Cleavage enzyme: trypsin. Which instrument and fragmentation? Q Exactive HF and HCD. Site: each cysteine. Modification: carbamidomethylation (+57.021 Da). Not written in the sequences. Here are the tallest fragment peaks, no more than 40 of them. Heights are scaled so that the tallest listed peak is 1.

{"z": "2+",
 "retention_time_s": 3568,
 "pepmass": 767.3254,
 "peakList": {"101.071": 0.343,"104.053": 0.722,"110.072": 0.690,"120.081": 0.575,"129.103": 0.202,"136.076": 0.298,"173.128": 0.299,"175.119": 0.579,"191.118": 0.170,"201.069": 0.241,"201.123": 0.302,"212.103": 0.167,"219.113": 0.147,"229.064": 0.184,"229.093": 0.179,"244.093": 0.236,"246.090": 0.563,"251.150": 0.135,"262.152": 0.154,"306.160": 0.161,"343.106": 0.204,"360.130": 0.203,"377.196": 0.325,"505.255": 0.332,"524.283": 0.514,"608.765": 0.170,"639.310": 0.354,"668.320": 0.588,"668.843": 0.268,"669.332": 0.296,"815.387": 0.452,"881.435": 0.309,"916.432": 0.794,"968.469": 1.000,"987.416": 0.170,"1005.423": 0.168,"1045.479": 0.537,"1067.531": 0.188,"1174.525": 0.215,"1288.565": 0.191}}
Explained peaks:
* 101.071 = imm Q
* 104.053 = imm M
* 120.081 = imm F
* 136.076 = imm Y
* 175.119 = y1
* 229.064 = b2-NH3
* 229.093 = internal-NN
* 244.093 = internal-NE
* 246.090 = b2
* 306.160 = y2
* 343.106 = b3-NH3
* 360.130 = b3
* 377.196 = y3
* 505.255 = y4
* 668.320 = y5
* 815.387 = y6
* 916.432 = y7
* 1045.479 = y8
* 1174.525 = y9
* 1288.565 = y10
Possible sequences:
#1 MNNEETFYQAMR - very strong, 99%
PTMs: none
Formula: C64H96N18O22S2
Calculated mass: 1532.6388 Da
Error: -1.7 ppm
Intensity explained: 56%
Observed mass: 1532.636 Da
Stretches of unproven order: M1-N2